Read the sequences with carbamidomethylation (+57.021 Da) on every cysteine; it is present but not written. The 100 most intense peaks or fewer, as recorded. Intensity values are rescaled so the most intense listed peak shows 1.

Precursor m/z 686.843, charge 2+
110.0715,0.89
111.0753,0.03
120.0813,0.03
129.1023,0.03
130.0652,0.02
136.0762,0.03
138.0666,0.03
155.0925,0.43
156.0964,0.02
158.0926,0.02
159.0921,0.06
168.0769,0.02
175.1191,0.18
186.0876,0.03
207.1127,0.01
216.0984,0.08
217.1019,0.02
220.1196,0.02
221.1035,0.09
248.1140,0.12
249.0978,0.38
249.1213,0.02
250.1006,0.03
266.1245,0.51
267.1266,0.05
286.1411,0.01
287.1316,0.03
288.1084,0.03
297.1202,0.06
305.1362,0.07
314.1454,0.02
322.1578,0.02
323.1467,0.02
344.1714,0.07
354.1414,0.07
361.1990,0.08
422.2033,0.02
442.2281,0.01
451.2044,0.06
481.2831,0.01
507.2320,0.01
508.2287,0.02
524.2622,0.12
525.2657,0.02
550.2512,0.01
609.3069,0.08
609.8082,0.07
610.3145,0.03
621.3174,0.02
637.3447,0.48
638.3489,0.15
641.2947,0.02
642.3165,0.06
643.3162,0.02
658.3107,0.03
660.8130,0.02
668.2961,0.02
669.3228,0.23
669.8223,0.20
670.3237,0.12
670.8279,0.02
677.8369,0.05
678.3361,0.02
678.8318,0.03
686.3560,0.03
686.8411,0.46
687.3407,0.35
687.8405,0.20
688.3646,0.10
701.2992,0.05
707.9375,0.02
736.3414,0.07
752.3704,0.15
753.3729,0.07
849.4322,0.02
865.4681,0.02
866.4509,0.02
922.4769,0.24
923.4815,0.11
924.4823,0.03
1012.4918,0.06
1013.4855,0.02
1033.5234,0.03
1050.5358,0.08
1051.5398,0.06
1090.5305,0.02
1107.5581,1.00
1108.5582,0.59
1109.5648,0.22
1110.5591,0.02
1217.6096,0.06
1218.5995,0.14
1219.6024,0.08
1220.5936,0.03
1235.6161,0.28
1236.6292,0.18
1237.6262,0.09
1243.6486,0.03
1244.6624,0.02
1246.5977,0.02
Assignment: HQGQGLDIYWR
P(correct): 99%
PTMs: none | Elemental formula: C62H89N19O17 | Cleavages seen: 10 of 10 | Species: Homo sapiens | Measured neutral mass: 1371.671 Da
Ions assigned: 110.0715 is immonium H; 111.0753 is immonium H isotope; 136.0762 is immonium Y; 158.0926 is y1-NH3; 159.0921 is immonium W; 175.1191 is y1; 186.0876 is int QG; 248.1140 is b2-H2O; 249.0978 is b2-NH3; 250.1006 is b2-NH3 isotope; 266.1245 is b2; 267.1266 is b2 isotope; 286.1411 is int GLD; 305.1362 is b3-H2O; 314.1454 is int QGQ; 323.1467 is b3; 344.1714 is y2-NH3; 361.1990 is y2; 451.2044 is b4; 507.2320 is y3-NH3; 508.2287 is b5; 524.2622 is y3; 525.2657 is y3 isotope; 609.3069 is y10-H2O++; 609.8082 is y10-H2O++ isotope; 610.3145 is y10-H2O++ 2nd isotope; 621.3174 is b6; 637.3447 is y4; 638.3489 is y4 isotope; 677.8369 is p-H2O++; 678.3361 is p-H2O++ isotope; 678.8318 is p-H2O++ 2nd isotope; 686.8411 is p++; 687.3407 is p++ isotope; 687.8405 is p++ 2nd isotope; 736.3414 is b7; 752.3704 is y5; 753.3729 is y5 isotope; 849.4322 is b8; 865.4681 is y6; 922.4769 is y7; 923.4815 is y7 isotope; 924.4823 is y7 2nd isotope; 1012.4918 is b9; 1033.5234 is y8-NH3; 1050.5358 is y8; 1051.5398 is y8 isotope; 1090.5305 is y9-NH3; 1107.5581 is y9; 1108.5582 is y9 isotope; 1109.5648 is y9 2nd isotope; 1110.5591 is y9 3rd isotope; 1217.6096 is y10-H2O; 1218.5995 is y10-NH3; 1219.6024 is y10-NH3 isotope; 1235.6161 is y10; 1236.6292 is y10 isotope; 1237.6262 is y10 2nd isotope

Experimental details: Source species: Homo sapiens. Fragmented by HCD.